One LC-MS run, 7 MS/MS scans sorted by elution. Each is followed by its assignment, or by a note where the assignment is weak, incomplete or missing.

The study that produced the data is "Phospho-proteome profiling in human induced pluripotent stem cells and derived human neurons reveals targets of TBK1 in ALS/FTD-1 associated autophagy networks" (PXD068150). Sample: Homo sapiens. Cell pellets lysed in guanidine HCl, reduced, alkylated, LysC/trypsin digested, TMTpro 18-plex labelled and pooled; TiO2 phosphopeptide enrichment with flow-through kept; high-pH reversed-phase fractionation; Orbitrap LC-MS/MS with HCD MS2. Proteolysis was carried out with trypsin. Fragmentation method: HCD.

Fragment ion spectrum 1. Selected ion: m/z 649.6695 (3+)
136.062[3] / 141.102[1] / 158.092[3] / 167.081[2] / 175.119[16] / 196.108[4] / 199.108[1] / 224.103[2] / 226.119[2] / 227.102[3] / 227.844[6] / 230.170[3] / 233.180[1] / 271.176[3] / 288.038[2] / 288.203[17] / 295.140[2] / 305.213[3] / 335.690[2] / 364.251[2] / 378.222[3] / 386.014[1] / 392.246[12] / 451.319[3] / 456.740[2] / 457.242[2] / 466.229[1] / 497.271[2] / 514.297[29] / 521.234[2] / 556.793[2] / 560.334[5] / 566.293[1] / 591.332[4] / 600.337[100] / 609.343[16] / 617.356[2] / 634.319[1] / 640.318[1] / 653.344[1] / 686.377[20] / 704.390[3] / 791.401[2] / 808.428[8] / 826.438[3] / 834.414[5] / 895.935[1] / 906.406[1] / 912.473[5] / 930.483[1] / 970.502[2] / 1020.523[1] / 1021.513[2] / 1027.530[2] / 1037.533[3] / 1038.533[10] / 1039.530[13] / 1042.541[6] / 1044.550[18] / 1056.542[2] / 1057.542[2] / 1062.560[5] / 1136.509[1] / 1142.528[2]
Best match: (+304.21)-LEDGDIEEAPGAGGRR picked at isotope +1
Confidence in the match: possible, 60%
Annotated peaks: 175.119 = y1+, 335.690 = y7++, 556.793 = y11++, 834.414 = b5+, 158.092 = y1-NH3+, 653.344 = y7-NH3+, 305.213 = tag ion

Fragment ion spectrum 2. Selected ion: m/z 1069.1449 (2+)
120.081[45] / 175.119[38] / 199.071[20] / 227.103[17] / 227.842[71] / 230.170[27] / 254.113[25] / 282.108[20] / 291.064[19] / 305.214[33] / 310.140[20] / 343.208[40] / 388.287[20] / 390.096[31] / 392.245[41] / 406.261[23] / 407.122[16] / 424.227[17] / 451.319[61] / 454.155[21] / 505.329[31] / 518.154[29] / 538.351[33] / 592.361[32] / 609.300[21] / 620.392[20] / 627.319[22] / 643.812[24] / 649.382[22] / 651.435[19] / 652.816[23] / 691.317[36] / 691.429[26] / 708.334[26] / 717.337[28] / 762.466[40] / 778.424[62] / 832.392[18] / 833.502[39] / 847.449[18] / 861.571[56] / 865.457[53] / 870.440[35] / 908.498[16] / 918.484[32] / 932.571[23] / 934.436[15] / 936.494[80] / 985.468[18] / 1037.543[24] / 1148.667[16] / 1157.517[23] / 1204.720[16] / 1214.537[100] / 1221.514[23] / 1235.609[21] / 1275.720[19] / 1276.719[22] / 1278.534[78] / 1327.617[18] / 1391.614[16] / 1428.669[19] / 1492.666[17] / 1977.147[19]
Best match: (+304.21)-TLTAAAVSGAQPILSK(+304.21) picked at isotope +1
Confidence in the match: probable, 90%
Cleavages seen: 10 of 15; Taxon: Homo sapiens
Annotated peaks: 451.319 = y1+, 538.351 = y2+, 651.435 = y3+, 861.571 = y5+, 1204.720 = y9+, 406.261 = b1+, 620.392 = b3+, 691.429 = b4+, 762.466 = b5+, 833.502 = b6+, 932.571 = b7+, 1275.720 = b11+, 305.214 = tag ion, 1276.719 = b11+ 13C

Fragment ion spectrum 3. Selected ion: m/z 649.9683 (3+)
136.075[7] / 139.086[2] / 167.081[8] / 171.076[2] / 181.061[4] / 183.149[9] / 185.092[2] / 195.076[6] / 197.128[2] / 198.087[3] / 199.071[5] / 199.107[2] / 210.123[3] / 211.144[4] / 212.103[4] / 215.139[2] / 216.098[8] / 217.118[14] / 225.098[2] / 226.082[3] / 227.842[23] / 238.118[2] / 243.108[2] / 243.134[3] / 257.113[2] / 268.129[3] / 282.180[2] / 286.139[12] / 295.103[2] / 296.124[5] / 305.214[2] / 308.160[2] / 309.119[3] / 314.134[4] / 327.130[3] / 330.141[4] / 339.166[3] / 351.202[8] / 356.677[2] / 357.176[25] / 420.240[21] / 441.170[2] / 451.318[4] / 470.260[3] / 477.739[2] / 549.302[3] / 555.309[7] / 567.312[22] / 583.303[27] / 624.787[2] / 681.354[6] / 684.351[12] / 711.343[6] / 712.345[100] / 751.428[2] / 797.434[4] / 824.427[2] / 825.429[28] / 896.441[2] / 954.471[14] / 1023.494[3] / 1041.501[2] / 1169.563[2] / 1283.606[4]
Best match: (+304.21)-DYEIESQNPLAS(+79.97)PT
Confidence in the match: confident, 99%
Cleavages seen: 9 of 13; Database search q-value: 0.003; Taxon: Homo sapiens; Cleavage: one end was not made by the enzyme
Annotated peaks: 217.118 = y2+, 420.240 = b1+, 583.303 = b2+, 712.345 = b3+, 825.429 = b4+, 954.471 = b5+, 1041.501 = b6+, 1169.563 = b7+, 1283.606 = b8+, 199.107 = y2-H2O+, 286.139 = y3-H3PO4+, 357.176 = y4-H3PO4+, 470.260 = y5-H3PO4+, 567.312 = y6-H3PO4+, 681.354 = y7-H3PO4+, 896.441 = y9-H3PO4+, 1023.494 = b6-H2O+, 555.309 = a2+, 684.351 = a3+, 797.434 = a4+, 183.149 = internal PL-CO, 198.087 = internal SQ-H2O, 211.144 = internal PL, 212.103 = internal NP, 215.139 = internal EI-CO, 216.098 = internal SQ, 243.108 = internal QN, 243.134 = internal EI, 282.180 = internal PLA, 330.141 = internal SQN, 136.075 = immonium Y, 305.214 = tag ion

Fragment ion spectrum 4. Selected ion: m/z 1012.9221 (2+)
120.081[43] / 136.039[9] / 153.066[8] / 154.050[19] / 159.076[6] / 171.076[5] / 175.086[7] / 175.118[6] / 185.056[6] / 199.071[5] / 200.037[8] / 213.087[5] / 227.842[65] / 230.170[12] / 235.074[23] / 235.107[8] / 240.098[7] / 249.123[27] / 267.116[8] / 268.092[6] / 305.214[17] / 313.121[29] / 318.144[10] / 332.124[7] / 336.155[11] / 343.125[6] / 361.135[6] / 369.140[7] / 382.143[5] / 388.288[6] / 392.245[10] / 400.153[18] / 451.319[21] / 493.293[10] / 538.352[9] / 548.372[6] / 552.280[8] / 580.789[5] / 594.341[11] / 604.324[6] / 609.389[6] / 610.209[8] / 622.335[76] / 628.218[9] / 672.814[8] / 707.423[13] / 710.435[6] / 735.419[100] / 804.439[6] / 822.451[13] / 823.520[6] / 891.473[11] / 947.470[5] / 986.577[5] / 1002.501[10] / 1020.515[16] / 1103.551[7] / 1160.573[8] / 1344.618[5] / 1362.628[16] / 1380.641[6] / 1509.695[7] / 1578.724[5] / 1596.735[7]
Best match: (+304.21)-STEISS(+79.97)ETGSDFSM(+15.99)F
Confidence in the match: likely, 75%
Lower-ranked matches: (+304.21)-STEISSET(+79.97)GSDFSM(+15.99)F - unlikely, 10%; (+304.21)-STEISSETGS(+79.97)DFSM(+15.99)F - unlikely, 10%
Taxon: Homo sapiens
Annotated peaks (first sequence): 313.121 = y2+, 400.153 = y3+, 392.245 = b1+, 493.293 = b2+, 622.335 = b3+, 735.419 = b4+, 822.451 = b5+, 249.123 = y2-CH4SO+, 336.155 = y3-CH4SO+, 382.143 = y3-H2O+, 604.324 = b3-H2O+, 804.439 = b5-H2O+, 891.473 = b6-H3PO4+, 1020.515 = b7-H3PO4+, 1380.641 = b11-H3PO4+, 594.341 = a3+, 707.423 = a4+, 159.076 = internal TG, 235.074 = internal SM(+15.99), 235.107 = internal FS, 361.135 = internal TGSD, 120.081 = immonium F, 305.214 = tag ion

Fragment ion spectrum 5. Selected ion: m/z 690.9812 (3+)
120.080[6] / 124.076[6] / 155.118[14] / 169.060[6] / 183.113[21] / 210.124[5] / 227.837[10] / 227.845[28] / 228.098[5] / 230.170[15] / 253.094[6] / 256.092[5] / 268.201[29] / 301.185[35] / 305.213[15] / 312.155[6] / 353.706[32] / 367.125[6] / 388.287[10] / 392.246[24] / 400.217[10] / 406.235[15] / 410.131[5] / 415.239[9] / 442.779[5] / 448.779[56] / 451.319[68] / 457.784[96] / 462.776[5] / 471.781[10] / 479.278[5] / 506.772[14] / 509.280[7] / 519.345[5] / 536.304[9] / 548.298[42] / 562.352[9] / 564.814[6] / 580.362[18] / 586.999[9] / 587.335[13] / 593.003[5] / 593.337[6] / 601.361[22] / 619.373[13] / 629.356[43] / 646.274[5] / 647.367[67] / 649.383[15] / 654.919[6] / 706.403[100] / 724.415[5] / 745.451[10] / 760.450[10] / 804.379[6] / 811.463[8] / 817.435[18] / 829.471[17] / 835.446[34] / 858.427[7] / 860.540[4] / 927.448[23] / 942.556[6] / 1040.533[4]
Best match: (+304.21)-SSS(+79.97)VLS(+79.97)LEGS(+79.97)EK(+304.21)
Confidence in the match: confident, 98%
Cleavages seen: 7 of 11; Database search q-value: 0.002; Taxon: Homo sapiens
Annotated peaks: 451.319 = y1+, 580.362 = y2+, 804.379 = y4+, 392.246 = b1+, 479.278 = b2+, 646.274 = b3+, 858.427 = b5+, 562.352 = y2-H2O+, 649.383 = y3-H3PO4+, 706.403 = y4-H3PO4+, 353.706 = y4-H3PO4++, 835.446 = y5-H3PO4+, 548.298 = b3-H3PO4+, 647.367 = b4-H3PO4+, 760.450 = b5-H3PO4+, 927.448 = b6-H3PO4+, 1040.533 = b7-H3PO4+, 410.131 = internal S(+79.97)LE, 305.213 = tag ion

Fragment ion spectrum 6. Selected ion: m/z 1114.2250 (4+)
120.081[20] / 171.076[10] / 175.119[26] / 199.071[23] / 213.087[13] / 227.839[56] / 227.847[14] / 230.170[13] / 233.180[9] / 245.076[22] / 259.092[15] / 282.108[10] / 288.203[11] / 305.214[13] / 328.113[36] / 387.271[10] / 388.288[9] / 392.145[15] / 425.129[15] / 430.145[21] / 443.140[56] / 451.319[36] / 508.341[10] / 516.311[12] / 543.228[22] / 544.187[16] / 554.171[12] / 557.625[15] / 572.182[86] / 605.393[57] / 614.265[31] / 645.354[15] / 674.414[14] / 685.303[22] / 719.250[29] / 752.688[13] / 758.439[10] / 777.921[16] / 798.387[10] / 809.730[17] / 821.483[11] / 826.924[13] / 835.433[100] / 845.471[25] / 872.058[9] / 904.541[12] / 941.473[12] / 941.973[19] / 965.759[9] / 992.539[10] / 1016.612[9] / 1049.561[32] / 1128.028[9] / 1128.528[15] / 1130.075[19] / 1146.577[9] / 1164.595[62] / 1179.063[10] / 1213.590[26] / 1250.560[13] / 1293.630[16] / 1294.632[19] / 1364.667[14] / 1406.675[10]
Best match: (+304.21)-RPWRPEEAVEDPDEEDEDNT(+79.97)S(+79.97)EAEN(+0.98)GFSLEEVLR
Confidence in the match: probable, 90%
Cleavages seen: 16 of 33; Taxon: Homo sapiens
Annotated peaks: 175.119 = y1+, 288.203 = y2+, 387.271 = y3+, 516.311 = y4+, 645.354 = y5+, 758.439 = y6+, 845.471 = y7+, 992.539 = y8+, 1049.561 = y9+, 1164.595 = y10+, 1293.630 = y11+, 1364.667 = y12+, 777.921 = b10++, 835.433 = b11++, 941.473 = b13++, 1128.028 = b16++, 1146.577 = y10-H2O+, 826.924 = b11-NH3++, 328.113 = internal DPD, 120.081 = immonium F, 305.214 = tag ion, 941.973 = b13++ 13C, 1128.528 = b16++ 13C, 1294.632 = y11+ 13C

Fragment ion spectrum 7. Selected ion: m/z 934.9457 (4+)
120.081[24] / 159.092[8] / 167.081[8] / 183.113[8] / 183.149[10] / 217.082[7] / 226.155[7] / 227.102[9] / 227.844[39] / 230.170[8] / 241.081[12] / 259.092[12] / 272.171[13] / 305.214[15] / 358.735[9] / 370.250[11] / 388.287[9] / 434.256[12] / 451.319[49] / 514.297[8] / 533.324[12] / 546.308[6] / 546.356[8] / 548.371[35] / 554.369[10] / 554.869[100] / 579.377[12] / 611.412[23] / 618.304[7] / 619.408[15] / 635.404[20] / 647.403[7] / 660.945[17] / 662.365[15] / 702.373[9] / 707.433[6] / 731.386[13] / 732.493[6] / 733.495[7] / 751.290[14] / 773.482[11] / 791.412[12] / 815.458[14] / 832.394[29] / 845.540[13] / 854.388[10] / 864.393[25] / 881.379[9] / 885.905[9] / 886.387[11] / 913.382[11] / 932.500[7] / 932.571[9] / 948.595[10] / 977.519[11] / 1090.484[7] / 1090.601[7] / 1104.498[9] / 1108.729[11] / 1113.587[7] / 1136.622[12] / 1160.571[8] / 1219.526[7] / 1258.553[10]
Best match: (+304.21)-AEQS(+79.97)ISEEPGWEEEEEELM(+15.99)GISPISPK(+304.21) picked at isotope +2
Confidence in the match: likely, 65%
Lower-ranked matches: (+304.21)-AEQSIS(+79.97)EEPGWEEEEEELM(+15.99)GISPISPK(+304.21) picked at isotope +2 - unlikely, 20%; (+304.21)-AEQS(+79.97)ISEEPGW(+15.99)EEEEEELMGISPISPK(+304.21) picked at isotope +2 - unlikely, 5%
Taxon: Homo sapiens
Annotated peaks (first sequence): 451.319 = y1+, 548.371 = y2+, 635.404 = y3+, 845.540 = y5+, 932.571 = y6+, 1258.553 = b8+, 702.373 = b4-H3PO4+, 815.458 = b5-H3PO4+, 1160.571 = b8-H3PO4+, 159.092 = immonium W, 305.214 = tag ion